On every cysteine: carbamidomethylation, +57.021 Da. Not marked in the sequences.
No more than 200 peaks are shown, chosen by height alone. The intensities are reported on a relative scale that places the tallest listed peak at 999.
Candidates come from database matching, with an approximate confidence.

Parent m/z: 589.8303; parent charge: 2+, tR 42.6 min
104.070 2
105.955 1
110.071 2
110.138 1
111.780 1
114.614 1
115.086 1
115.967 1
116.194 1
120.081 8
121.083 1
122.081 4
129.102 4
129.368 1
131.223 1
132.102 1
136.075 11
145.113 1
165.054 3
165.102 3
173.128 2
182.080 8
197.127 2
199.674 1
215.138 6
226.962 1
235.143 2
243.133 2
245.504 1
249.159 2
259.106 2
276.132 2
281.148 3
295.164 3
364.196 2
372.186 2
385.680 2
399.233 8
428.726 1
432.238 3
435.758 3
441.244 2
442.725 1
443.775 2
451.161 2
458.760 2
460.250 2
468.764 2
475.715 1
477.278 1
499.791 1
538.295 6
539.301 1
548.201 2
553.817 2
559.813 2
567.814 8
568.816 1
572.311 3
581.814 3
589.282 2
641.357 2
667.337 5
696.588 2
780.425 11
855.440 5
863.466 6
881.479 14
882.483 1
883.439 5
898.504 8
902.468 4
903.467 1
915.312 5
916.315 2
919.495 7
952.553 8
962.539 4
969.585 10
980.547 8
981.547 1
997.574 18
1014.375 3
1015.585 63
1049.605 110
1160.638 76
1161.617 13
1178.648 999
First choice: EIRIERTVY
Estimated confidence: 90%
Modifications: none
Calculated mass: 1177.6455 Da
Mass error: +0.4 ppm
Share of listed intensity explained: 81%
Bonds covered: 7 of 8
Protein: Autophagy-related protein 2 homolog B (ATG2B, Q96BY7)
Protein positions: 189-197
Neutral mass: 1177.646 Da
Assignments: [(182.080, "y1"), (281.148, "y2"), (538.295, "y4"), (667.337, "y5"), (780.425, "y6"), (468.764, "y7^2+"), (1049.605, "y8"), (243.133, "b2"), (399.233, "b3"), (641.357, "b5"), (898.504, "b7"), (997.574, "b8"), (919.495, "y7-NH3"), (460.250, "y7-NH3^2+"), (881.479, "b7-NH3"), (441.244, "b7-NH3^2+"), (980.547, "b8-NH3"), (215.138, "a2"), (969.585, "a8"), (1178.648, "parent"), (136.075, "immonium Y"), (539.301, "y4 M+1"), (882.483, "b7-NH3 M+1"), (981.547, "b8-NH3 M+1")]

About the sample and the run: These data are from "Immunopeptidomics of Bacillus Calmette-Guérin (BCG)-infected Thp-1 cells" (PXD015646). Recorded for this sample: organism: Homo sapiens infected with Mycobacterium bovis BCG; strain: THP-1; material: macrophage-like cells (PMA-differentiated); treatment: infection with BCG-GFP; extract: HLA class I-bound peptides (W6/32 immunoprecipitation); fraction: pooled odd HPLC fractions. The peptides were not produced by a protease digestion step. Measured on Orbitrap Fusion Lumos.